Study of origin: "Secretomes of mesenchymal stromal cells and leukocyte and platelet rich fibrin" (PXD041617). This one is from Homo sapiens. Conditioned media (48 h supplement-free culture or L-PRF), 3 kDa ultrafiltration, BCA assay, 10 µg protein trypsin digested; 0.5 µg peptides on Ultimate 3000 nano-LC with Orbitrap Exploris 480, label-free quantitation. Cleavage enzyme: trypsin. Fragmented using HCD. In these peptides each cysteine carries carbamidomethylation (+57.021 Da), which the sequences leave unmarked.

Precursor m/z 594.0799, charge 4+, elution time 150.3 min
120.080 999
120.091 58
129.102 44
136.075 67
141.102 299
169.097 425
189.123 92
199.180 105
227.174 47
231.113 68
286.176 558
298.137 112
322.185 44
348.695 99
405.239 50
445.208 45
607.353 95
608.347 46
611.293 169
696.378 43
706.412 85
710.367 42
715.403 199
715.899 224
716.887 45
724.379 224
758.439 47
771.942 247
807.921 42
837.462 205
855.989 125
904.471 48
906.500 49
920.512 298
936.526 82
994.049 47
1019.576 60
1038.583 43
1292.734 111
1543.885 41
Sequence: LLSHCLLVTLAAHLPAEFTPAV
Reliability: high, 99%
Modified residues: only the fixed ones
Calculated mass: 2372.2926 Da
Precursor error: -0.9 ppm
Share of listed intensity explained: 82%
Protein: Hemoglobin subunit alpha (HBA1, P69905)
Residues: 101-122
Species: Homo sapiens
Termini: one end was not made by the enzyme
Stretches of unproven order: S3-C5, T9-A12, P15-A16, A21-V22
Peak identities: imm. F at 120.08, internal PA-CO at 141.10, internal PA at 169.10, y2 at 189.12, a2 at 199.18, b2 at 227.17, y3 at 286.18, internal PAE at 298.14, internal AHL at 322.19, internal PAEF at 445.21, b5 at 611.29, b13++ at 715.40, b13++ M+1 at 715.90, b6 at 724.38, b14++ at 771.94, b7 at 837.46, b16++ at 855.99, b17++ at 920.51, b8 at 936.53, b18++ at 994.05, b9-H2O at 1019.58, b12 at 1292.73